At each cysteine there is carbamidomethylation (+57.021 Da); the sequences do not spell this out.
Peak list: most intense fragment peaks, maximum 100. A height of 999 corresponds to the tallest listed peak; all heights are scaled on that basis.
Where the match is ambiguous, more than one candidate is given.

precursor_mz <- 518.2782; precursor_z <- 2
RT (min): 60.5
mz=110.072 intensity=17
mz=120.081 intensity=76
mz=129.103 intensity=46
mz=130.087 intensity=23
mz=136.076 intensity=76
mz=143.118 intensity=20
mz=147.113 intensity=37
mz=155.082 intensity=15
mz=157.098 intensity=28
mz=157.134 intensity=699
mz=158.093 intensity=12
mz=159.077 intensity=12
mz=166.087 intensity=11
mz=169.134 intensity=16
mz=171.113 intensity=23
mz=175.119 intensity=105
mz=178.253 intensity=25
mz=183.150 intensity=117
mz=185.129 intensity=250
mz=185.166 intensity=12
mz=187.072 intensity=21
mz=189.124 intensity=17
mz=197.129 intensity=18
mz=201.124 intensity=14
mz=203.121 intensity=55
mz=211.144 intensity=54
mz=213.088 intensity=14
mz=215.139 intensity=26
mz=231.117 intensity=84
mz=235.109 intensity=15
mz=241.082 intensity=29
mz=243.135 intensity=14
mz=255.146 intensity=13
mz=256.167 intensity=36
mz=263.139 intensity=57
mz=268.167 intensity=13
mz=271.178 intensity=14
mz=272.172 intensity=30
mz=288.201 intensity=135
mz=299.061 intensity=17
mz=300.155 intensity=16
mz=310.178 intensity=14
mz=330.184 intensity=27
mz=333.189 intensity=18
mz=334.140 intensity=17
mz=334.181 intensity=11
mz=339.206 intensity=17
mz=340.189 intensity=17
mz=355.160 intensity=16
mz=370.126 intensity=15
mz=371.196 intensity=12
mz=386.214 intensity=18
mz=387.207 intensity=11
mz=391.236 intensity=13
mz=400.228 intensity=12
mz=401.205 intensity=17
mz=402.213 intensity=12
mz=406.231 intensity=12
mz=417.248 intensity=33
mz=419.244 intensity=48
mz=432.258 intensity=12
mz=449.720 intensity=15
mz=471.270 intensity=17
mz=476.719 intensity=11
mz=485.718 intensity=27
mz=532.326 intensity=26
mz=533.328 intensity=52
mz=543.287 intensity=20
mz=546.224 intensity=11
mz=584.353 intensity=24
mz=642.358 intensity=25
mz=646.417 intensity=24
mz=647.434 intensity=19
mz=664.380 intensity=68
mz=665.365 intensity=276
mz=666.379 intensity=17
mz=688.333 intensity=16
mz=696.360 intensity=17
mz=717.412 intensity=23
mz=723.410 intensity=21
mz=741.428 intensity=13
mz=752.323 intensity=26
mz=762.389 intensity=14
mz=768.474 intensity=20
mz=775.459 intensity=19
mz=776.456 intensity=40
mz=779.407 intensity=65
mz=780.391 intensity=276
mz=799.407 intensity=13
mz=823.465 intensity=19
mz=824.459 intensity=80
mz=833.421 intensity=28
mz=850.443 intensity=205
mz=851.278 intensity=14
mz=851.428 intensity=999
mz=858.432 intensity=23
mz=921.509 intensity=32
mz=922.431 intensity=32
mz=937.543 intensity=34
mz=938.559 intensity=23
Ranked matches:
- AIADFTQ[Deamidated]IR (99%)
Mods: deamidation on Q7; Formula: C46H74N12O15; Precursor mass error: +2.1 ppm; Intensity explained: 58%; Backbone bonds with an ion: 6 of 8; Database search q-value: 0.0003; Observed mass: 1034.542 Da
Peak labels:
mz,ion
175.119,y1
288.201,y2
417.248,y3
665.365,y5
333.189,y5++
780.391,y6
851.428,y7
185.129,b2
256.167,b3
371.196,b4
158.093,y1-NH3
271.178,y2-NH3
762.389,y6-H2O
833.421,y7-H2O
157.134,a2
159.077,int AD-CO
187.072,int AD
215.139,int Q[Deamidated]I-CO
243.135,int Q[Deamidated]I
300.155,int IAD
334.140,int ADF
120.081,immonium F

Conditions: This one is from Moorella thermoacetica ATCC 39073. The sample: strain: ATCC 39073. Digestion: trypsin. The fragmentation method was HCD, and the measurements were made on Orbitrap Fusion Lumos.